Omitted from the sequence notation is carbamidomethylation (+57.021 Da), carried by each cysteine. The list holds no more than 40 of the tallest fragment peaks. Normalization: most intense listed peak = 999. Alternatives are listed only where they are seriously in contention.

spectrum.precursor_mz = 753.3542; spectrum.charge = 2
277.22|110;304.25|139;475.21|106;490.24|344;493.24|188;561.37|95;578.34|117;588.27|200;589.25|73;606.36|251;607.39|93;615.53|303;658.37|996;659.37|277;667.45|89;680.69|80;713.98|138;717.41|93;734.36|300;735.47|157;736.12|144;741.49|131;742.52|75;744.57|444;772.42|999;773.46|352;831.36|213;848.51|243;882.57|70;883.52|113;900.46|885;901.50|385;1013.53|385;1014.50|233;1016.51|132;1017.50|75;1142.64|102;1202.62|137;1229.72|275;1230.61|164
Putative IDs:
1. FESEIQNPAWER 99%
Modified residues: none; Elemental formula: C67H96N18O22; Precursor mass error: -0.5 ppm; Order not fixed by the main ion series: F1-E2, E11-R12
Peak identities: {"y2": 304.25, "y3": 490.24, "y4": 561.37, "y5": 658.37, "y6": 772.42, "y7": 900.46, "y8": 1013.53, "y9": 1142.64, "y10": 1229.72, "y10^2+": 615.53, "b2": 277.22, "b4": 493.24, "b5": 606.36, "b6": 734.36, "b7": 848.51, "b9": 1016.51, "b10": 1202.62, "y7-H2O": 882.57, "y7-NH3": 883.52, "b4-H2O": 475.21, "b5-H2O": 588.27, "b6-NH3": 717.41, "b7-NH3": 831.36, "a5": 578.34, "precursor-H2O^2+": 744.57, "b5 isotope": 607.39, "y5 isotope": 659.37, "b6 isotope": 735.47, "y6 isotope": 773.46, "y7 isotope": 901.50, "y8 isotope": 1014.50, "b9 isotope": 1017.50, "y10 isotope": 1230.61}

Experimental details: Origin (species): Magallana gigas. Conditions of this sample: material: gill mitochondria; extract: phosphoprotein-enriched mitochondrial proteins. Cleavage enzyme: trypsin. Fragment m/z values are accurate only to about 0.5.